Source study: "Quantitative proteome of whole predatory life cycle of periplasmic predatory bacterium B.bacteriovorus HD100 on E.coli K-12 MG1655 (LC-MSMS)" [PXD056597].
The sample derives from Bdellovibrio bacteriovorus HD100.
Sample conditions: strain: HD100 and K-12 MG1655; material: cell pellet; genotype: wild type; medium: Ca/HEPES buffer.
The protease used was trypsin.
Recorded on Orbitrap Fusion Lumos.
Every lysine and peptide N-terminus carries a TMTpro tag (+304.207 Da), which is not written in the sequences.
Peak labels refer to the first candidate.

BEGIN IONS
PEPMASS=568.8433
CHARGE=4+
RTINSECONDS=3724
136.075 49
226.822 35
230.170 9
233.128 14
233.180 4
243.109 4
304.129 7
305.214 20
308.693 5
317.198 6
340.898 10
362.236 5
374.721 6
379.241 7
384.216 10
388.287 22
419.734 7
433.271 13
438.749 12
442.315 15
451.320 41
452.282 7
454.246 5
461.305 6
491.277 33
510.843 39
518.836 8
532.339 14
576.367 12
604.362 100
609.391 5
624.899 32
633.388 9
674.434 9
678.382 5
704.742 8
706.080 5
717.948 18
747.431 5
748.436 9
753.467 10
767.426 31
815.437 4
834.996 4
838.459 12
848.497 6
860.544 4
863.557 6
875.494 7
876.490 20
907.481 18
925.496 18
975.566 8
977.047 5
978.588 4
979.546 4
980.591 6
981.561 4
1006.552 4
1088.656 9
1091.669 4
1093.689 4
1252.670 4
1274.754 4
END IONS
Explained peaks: 451.320 (y1 +K), 442.315 (y2++ +K), 510.843 (y3++ +H), 340.898 (y3+++), 379.241 (y4+++ +D), 624.899 (y5++ +I), 674.434 (y6++ +V), 717.948 (y7++ +S), 753.467 (y8++ +A), 834.996 (y9++ +Y), 362.236 (b1 +G), 491.277 (b2 +E), 604.362 (b3 +L), 767.426 (b4 +Y), 838.459 (b5 +A), 925.496 (b6 +S), 1252.670 (b9 +VID), 907.481 (b6-H2O), 1006.552 (b7-H2O), 576.367 (a3), 136.075 (immonium Y), 305.214 (cleaved tag)
Ranked matches:
- GELYASVIDHKK - 65%
- GEIYASVIDHKK - 35%
I/L variants: identical fragment masses.
Observed mass: 2271.344 Da